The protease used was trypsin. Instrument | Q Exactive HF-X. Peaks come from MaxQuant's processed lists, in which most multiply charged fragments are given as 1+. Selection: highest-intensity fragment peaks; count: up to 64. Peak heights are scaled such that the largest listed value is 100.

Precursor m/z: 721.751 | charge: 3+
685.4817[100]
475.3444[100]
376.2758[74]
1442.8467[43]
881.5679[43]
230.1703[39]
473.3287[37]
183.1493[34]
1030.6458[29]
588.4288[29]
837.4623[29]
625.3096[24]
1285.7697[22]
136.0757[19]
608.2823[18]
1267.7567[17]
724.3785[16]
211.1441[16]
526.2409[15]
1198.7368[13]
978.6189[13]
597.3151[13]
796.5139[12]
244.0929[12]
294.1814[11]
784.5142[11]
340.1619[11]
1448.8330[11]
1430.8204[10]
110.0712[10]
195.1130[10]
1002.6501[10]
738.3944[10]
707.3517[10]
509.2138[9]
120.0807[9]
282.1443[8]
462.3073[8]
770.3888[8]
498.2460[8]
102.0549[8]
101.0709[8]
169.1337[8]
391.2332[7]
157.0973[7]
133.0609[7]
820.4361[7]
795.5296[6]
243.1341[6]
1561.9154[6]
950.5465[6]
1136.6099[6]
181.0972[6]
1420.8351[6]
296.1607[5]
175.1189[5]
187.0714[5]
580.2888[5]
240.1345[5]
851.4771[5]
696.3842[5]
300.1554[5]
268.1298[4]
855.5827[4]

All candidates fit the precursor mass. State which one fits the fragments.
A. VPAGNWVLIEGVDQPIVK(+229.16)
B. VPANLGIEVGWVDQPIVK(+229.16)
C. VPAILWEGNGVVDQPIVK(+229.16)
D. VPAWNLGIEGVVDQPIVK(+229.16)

Choice A, VPAGNWVLIEGVDQPIVK(+229.16). Series b and y, matched ions: 9 for A, 6 for B, 5 for C and 7 for D.

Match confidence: 99%
Interpreted peaks: Q immonium at 101.0709 | E immonium at 102.0549 | int GV at 157.0973 | a2 at 169.1337 | int PI-CO at 183.1493 | int EG at 187.0714 | int PI at 211.1441 | whole tag at 230.1703 | int IE at 243.1341 | int DQ at 244.0929 | int IEG-H2O at 282.1443 | int IEG at 300.1554 | int PAGN at 340.1619 | y1 at 376.2758 | y2 at 475.3444 | int PAGNW at 526.2409 | y3 at 588.4288 | a6 at 597.3151 | b6-NH3 at 608.2823 | b6 at 625.3096 | y4 at 685.4817 | a7 at 696.3842 | b7-NH3 at 707.3517 | b7 at 724.3785 | y5-NH3 at 796.5139 | b8-NH3 at 820.4361 | b8 at 837.4623 | b9 at 950.5465 | b11 at 1136.6099